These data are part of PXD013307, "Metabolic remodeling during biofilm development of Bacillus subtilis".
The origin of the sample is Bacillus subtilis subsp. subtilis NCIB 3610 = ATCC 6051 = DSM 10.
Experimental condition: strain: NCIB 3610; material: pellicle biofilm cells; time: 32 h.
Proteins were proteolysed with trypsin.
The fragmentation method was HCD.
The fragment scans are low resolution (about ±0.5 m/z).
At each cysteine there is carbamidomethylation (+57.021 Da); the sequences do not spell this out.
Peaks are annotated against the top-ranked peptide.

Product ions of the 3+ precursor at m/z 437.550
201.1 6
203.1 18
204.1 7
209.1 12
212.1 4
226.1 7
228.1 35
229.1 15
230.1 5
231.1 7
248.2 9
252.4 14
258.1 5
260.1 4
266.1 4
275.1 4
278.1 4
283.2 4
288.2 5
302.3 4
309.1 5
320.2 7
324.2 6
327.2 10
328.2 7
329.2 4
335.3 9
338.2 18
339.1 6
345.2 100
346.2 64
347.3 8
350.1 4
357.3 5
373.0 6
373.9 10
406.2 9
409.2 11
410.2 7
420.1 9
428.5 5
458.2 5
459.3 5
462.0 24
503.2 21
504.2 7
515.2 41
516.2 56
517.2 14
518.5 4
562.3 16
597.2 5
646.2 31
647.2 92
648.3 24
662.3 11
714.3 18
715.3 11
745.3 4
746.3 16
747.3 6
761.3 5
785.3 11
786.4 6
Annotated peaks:
248.2  a3
252.4  y5(2+)
260.1  y2-H2O
278.1  y2
309.1  y6(2+)
335.3  y3
406.2  y4
462.0  y9(2+)
503.2  y5
504.2  y5 M+1
562.3  y11(2+)
597.2  b6
714.3  y7
715.3  y7 M+1
785.3  y8
786.4  y8 M+1
Suggested sequence: GMSLHAPNPAGMK (99%)
PTMs: none
Explained intensity: 19%
Organism: Bacillus subtilis
Measured neutral mass: 1309.628 Da